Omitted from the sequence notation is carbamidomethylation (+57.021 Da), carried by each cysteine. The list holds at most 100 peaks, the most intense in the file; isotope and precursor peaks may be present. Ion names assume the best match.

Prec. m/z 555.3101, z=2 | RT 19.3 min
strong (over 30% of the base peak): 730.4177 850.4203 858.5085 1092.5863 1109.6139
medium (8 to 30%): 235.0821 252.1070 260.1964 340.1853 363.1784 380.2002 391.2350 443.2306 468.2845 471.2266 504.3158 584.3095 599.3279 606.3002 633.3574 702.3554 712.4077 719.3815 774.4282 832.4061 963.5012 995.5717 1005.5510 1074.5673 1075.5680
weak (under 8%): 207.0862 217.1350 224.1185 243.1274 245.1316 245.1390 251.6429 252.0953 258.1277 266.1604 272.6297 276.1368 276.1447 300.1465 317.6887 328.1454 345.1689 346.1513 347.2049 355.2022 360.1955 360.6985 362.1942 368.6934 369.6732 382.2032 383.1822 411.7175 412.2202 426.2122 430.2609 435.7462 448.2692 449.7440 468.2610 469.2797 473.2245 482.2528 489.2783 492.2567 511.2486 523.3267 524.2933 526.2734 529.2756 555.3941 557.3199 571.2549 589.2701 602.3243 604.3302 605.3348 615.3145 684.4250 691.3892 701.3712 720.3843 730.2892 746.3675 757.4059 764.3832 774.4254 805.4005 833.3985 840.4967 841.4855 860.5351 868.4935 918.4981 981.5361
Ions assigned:
y2 +LK: 260.1964
y3 +M: 391.2350
y4 +I: 504.3158
y5 +E: 633.3574
y6 +P: 730.4177
y7 +K: 858.5085
y8 +H: 995.5717
b2 +NH: 252.1070
b3 +K: 380.2002
b5 +PE: 606.3002
b6 +I: 719.3815
b6^2: 360.1955
b7 +M: 850.4203
b8 +L: 963.5012
b8^2: 482.2528
y6-H2O: 712.4077
y7-H2O: 840.4967
y7-NH3: 841.4855
y8-H2O^2: 489.2783
b2-NH3: 235.0821
b3-H2O: 362.1942
b3-NH3: 363.1784
b5-NH3: 589.2701
b6-H2O: 701.3712
b6-NH3: 702.3554
b7-H2O: 832.4061
b7-NH3: 833.3985
a2: 224.1185
a6: 691.3892
precursor: 1109.6139
IM-CO internal: 217.1350
IM internal: 245.1316
HK internal: 266.1604
PEI internal: 340.1853
PEIM internal: 471.2266
HKPE internal: 492.2567
PEIML internal: 584.3095
b6 iso1: 720.3843
Call: NHKPEIMLK
Confidence: 0.99
Modified residues: none | Elemental formula: C49H84N14O13S | Intensity explained: 63% | Cleavages seen: 8 of 8 | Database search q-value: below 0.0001 | From protein: Aspartate--tRNA(Asp/Asn) ligase (aspS, Q9A734) | Protein positions: 510-518 | Taxon: Caulobacter vibrioides | Order taken from the database: none

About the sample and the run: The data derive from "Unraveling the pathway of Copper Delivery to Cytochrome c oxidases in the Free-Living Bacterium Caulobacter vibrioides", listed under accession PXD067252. Sample source (organism): Caulobacter vibrioides NA1000. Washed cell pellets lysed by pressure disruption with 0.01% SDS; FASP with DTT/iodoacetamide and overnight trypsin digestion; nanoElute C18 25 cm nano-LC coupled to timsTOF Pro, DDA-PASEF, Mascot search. Sample conditions: strain: NA1000; material: whole cells. Enzymatic digestion was performed using trypsin. The mass spectrometer used for acquisition was timsTOF Pro.